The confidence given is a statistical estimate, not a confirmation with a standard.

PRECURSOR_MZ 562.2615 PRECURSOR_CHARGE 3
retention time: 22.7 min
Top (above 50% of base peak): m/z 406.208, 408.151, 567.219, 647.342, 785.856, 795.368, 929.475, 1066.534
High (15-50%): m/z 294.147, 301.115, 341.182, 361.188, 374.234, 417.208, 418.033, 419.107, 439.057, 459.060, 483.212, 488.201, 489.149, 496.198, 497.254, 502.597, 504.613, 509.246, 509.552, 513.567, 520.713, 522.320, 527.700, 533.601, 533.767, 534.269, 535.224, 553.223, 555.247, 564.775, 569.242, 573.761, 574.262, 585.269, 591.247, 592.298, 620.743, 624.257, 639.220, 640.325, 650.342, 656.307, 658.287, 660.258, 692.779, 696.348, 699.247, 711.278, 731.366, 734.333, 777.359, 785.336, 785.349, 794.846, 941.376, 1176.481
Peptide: PMEFNHGPQLQC(+57.02)VK
Estimated probability: 70%
Next best: none close
Fragment ions: y3 (406.208), y9^2+ (533.767), y4 (534.269), y5 (647.342), y13-H2O^2+ (785.349), y13-NH3^2+ (785.856), y8 (929.475), y9 (1066.534)

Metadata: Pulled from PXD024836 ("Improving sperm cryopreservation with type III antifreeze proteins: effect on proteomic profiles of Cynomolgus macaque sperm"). The study asks how antifreeze protein III (AFP III) protects cynomolgus macaque sperm during cryopreservation. Sperm proteomes of three groups were compared: fresh sperm, sperm frozen-thawed without AFP III, and sperm frozen-thawed with 0.1 µg/ml AFP III. Recorded for this sample: organism: Macaca fascicularis; material: sperm. The protein sample was treated with trypsin for digestion. These spectra were measured on timsTOF Pro.